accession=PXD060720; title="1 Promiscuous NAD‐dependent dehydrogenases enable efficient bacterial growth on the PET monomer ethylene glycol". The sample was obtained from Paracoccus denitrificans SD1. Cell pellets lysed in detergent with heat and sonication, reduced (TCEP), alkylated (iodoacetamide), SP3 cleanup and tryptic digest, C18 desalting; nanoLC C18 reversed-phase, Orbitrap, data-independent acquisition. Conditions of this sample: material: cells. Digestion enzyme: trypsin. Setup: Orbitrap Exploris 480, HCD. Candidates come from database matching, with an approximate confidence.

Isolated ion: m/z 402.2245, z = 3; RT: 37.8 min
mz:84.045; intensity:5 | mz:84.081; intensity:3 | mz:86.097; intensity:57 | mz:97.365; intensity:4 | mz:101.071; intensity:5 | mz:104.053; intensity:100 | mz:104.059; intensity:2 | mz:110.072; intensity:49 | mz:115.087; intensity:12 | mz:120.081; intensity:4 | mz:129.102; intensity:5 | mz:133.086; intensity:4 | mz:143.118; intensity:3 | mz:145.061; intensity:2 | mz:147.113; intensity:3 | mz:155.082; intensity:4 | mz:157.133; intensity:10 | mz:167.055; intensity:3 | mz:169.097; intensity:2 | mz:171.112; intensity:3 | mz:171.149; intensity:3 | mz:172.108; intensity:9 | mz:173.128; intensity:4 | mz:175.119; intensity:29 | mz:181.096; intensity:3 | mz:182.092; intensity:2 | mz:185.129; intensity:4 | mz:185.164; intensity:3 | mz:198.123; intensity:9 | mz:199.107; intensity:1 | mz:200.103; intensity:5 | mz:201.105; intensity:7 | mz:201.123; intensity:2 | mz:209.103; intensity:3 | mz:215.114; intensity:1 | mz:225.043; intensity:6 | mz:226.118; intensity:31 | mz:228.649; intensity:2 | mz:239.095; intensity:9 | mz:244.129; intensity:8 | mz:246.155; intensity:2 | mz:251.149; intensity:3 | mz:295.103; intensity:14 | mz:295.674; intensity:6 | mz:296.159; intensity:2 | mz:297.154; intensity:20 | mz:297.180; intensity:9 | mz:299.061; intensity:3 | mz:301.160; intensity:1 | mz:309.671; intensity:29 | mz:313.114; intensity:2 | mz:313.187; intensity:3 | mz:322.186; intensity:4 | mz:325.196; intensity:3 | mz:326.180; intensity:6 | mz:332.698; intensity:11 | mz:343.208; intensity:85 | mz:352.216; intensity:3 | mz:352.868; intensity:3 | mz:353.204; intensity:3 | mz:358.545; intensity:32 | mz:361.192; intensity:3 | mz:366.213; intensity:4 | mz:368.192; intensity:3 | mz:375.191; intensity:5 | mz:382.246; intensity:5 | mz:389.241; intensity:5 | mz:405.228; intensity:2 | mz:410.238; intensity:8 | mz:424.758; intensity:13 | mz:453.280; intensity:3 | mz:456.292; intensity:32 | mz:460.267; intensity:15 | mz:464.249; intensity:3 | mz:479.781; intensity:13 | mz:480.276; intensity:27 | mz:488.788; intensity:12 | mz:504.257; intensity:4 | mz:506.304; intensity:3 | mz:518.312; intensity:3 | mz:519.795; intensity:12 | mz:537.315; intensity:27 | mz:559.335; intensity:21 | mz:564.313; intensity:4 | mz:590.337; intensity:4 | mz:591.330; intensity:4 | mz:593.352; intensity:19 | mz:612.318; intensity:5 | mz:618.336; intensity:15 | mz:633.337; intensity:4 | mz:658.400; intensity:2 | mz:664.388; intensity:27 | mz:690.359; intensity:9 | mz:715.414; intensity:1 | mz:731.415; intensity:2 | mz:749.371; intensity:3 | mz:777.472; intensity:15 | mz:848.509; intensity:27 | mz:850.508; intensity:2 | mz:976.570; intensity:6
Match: MPQAIAHLPAR
Assignment confidence: 99%
Modifications: none
Calculated mass: 1203.6546 Da
Precursor error: -2.5 ppm
Matched intensity: 72%
Cleavages seen: 10 of 10
Taxon: Paracoccus denitrificans
Measured neutral mass: 1203.652 Da
Residues the ladder does not order: none
Fragment matches:
mz,ion
175.119,y1
246.155,y2
343.208,y3
172.108,y3²⁺
456.292,y4
228.649,y4²⁺
593.352,y5
297.180,y5²⁺
664.388,y6
332.698,y6²⁺
777.472,y7
389.241,y7²⁺
848.509,y8
424.758,y8²⁺
976.570,y9
488.788,y9²⁺
537.315,y10²⁺
358.545,y10³⁺
612.318,b6
749.371,b7
375.191,b7²⁺
325.196,y3-H2O
326.180,y3-NH3
480.276,y9-NH3²⁺
201.105,a2
157.133,int AI-CO
169.097,int PA
185.129,int AI
198.123,int PQ-CO
200.103,int QA
209.103,int AH
226.118,int PQ
251.149,int HL
297.154,int PQA
313.187,int QAI
322.186,int IAH
410.238,int PQAI
618.336,int PQAIAH
84.045,immonium Q-NH3
86.097,immonium L/I
101.071,immonium Q
104.053,immonium M
110.072,immonium H